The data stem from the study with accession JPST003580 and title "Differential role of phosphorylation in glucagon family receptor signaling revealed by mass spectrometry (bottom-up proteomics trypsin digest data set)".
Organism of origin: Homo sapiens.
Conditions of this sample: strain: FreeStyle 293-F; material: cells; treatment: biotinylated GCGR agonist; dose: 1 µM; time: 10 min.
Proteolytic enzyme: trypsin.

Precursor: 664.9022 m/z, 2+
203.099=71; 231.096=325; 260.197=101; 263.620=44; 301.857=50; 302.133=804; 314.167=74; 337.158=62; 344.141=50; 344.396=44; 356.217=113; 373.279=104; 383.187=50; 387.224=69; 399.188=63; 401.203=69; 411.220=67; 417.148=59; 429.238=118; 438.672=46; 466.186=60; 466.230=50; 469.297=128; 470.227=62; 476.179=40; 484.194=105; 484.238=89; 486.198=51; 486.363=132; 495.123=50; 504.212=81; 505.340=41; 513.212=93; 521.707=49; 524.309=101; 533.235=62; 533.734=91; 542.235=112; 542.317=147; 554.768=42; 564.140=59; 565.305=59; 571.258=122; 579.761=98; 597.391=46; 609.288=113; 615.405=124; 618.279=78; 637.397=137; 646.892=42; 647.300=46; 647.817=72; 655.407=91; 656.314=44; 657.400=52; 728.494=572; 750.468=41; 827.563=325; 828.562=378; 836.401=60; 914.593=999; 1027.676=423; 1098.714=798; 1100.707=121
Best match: TEALSVIELLLK (prob. 99%)
Modifications: none
Formula: C61H109N13O19
Calculated monoisotopic mass: 1327.7963 Da
Precursor error: -4.8 ppm
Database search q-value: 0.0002
Organism: Homo sapiens
Neutral mass: 1327.790 Da
Stretches of unproven order: T1-E2, L11-K12
Assignments:
y2	260.197
y3	373.279
y4	486.363
y5	615.405
y6	728.494
y7	827.563
y8	914.593
y9	1027.676
y10	1098.714
b2	231.096
b3	302.133
y5-H2O	597.391
y9-H2O++	505.340
b5-H2O	484.238
a2	203.099
IEL internal	356.217
EALS internal	401.203